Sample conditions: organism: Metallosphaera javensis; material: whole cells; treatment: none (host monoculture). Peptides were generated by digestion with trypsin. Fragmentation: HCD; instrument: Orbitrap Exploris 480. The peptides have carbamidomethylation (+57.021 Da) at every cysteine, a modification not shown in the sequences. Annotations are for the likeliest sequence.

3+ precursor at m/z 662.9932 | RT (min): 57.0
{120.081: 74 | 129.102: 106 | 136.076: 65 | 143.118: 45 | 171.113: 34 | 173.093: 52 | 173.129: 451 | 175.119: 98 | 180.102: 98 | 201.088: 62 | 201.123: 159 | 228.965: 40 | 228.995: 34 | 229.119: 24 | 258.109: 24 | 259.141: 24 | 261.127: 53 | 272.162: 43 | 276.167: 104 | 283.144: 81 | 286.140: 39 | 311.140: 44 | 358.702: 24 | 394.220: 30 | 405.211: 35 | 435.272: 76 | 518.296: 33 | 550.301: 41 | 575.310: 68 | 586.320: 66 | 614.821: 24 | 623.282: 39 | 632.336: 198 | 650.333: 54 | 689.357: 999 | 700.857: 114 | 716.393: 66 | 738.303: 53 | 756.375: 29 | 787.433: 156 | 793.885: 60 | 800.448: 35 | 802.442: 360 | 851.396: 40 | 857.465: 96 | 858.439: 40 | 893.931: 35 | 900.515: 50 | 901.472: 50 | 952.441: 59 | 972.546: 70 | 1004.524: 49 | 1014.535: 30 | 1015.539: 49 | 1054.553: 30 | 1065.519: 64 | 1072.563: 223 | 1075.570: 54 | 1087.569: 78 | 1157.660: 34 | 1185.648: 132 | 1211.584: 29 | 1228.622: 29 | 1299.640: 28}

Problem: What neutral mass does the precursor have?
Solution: 1985.958 Da, which is the difference m/z − 1.00728 multiplied by 3.

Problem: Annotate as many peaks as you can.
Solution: 175.119 is y1; 435.272 is y3; 550.301 is y4; 800.448 is y6; 857.465 is y7; 1004.524 is y8; 1075.570 is y9; 1228.622 is y10; 614.821 is y10^2; 650.333 is y11^2; 700.857 is y12^2; 793.885 is y14^2; 893.931 is y16^2; 201.123 is b2; 272.162 is b3; 1211.584 is y10-NH3; 756.375 is y13-H2O^2; 173.129 is a2; 258.109 is internal AEG; 120.081 is immonium F

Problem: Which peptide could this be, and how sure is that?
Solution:
#1 SIAEGETAH[+15.9949]AFGHLDFIR, probability 90%